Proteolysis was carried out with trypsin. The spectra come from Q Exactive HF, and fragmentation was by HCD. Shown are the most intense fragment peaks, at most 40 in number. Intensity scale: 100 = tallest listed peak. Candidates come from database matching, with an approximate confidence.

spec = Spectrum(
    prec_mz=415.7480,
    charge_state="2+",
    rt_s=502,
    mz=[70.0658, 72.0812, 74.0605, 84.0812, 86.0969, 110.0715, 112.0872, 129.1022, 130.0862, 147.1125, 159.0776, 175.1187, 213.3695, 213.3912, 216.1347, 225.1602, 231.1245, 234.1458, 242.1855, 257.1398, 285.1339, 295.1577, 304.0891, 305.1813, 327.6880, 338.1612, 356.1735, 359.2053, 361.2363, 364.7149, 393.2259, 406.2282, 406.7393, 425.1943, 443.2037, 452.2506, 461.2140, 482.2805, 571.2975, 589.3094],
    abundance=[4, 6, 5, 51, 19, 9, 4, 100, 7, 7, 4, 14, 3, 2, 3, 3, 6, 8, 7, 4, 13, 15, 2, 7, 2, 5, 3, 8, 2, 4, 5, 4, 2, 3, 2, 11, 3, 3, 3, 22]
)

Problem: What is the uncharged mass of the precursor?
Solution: First m/z − 1.00728, then × 2: 829.481 Da.

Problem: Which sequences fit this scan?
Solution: LKHFASK
ID confidence: secure

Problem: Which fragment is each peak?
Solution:
m/z 147.1125: y1
m/z 234.1458: y2
m/z 305.1813: y3
m/z 452.2506: y4
m/z 589.3094: y5
m/z 295.1577: y5^2
m/z 359.2053: y6^2
m/z 242.1855: b2
m/z 129.1022: y1-H2O
m/z 130.0862: y1-NH3
m/z 216.1347: y2-H2O
m/z 571.2975: y5-H2O
m/z 225.1602: b2-NH3
m/z 361.2363: b3-H2O
m/z 406.7393: p-H2O^2
m/z 356.1735: int(HFA)
m/z 443.2037: int(HFAS)
m/z 84.0812: imm. K-NH3
m/z 86.0969: imm. L/I
m/z 110.0715: imm. H

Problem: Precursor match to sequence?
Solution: m/z (calc) = 415.7478; error = +0.5 ppm.

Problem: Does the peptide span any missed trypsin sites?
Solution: Yes; the enzyme missed 1, after K2.